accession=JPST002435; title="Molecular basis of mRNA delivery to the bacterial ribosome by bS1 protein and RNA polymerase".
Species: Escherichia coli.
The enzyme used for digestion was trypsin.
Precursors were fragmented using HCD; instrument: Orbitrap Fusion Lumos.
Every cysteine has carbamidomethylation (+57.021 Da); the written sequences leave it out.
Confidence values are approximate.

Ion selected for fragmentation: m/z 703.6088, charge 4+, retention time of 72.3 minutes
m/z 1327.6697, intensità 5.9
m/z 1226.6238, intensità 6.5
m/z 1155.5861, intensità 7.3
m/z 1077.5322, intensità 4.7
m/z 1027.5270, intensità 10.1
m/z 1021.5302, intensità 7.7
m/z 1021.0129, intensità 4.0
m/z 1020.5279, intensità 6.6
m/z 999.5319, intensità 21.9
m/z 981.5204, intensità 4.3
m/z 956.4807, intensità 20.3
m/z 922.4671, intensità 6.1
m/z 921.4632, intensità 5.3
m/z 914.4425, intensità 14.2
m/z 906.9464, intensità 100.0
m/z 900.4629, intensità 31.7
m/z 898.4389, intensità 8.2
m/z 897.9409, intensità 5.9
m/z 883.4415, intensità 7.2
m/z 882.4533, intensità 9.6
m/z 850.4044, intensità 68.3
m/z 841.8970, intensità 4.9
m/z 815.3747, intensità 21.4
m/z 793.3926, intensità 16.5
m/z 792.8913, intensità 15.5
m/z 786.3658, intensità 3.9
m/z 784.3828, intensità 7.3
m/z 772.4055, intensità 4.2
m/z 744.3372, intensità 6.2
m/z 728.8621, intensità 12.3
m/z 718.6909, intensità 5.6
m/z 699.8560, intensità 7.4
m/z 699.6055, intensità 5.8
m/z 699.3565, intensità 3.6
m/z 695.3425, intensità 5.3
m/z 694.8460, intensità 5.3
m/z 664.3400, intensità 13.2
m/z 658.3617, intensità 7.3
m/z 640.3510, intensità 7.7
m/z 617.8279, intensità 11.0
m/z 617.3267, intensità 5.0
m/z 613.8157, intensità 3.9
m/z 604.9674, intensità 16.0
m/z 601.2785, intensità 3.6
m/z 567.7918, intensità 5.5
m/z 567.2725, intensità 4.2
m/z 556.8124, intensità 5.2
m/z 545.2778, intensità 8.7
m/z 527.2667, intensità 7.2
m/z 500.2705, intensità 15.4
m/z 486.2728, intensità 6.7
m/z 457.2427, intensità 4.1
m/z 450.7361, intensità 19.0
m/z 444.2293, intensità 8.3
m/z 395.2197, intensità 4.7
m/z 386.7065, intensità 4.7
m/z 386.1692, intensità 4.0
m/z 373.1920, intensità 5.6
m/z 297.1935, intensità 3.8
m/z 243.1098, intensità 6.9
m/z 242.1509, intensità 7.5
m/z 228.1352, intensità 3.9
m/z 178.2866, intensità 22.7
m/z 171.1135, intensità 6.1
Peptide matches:
  LGAMATINQVIDQETAQLVAE[Methyl]EMGHK: 0.85
  LGAMATINQVIDQETAQLVAEE[Methyl]MGHK: 0.05
Modified residues: methylation on E21
Precursor error: +4.2 ppm
Cleavages seen: 20 of 25
Protein: Translation initiation factor IF-2 (infB, P0A706)
Residues: 339-364
Taxon: Escherichia coli
Annotation (best match): 171.1135 -> b2+ | 228.1352 -> internal IN | 242.1509 -> b3+ | 243.1098 -> internal NQ | 373.1920 -> b4+ | 444.2293 -> b5+ | 457.2427 -> internal TINQ | 527.2667 -> b6-H2O+ | 545.2778 -> b6+ | 567.2725 -> y15+++ | 601.2785 -> y5+ | 604.9674 -> y16+++ | 613.8157 -> y11++ | 640.3510 -> b7-H2O+ | 658.3617 -> b7+ | 664.3400 -> y12++ | 699.3565 -> p-NH3++++ | 699.6055 -> p-NH3++++ 13C | 699.8560 -> p-NH3++++ 13C2 | 718.6909 -> y19+++ | 728.8621 -> y13++ | 744.3372 -> y6+ | 772.4055 -> b8+ | 784.3828 -> y14-NH3++ | 792.8913 -> y14++ | 793.3926 -> y14++ 13C | 815.3747 -> y7+ | 841.8970 -> y15-NH3++ | 850.4044 -> y15++ | 882.4533 -> b9-H2O+ | 883.4415 -> b9-NH3+ | 897.9409 -> y16-H2O++ | 898.4389 -> y16-NH3++ | 900.4629 -> b9+ | 906.9464 -> y16++ | 914.4425 -> y8+ | 956.4807 -> y17++ | 981.5204 -> b10-H2O+ | 999.5319 -> b10+ | 1027.5270 -> y9+ | 1077.5322 -> y19++ | 1155.5861 -> y10+ | 1226.6238 -> y11+ | 1327.6697 -> y12+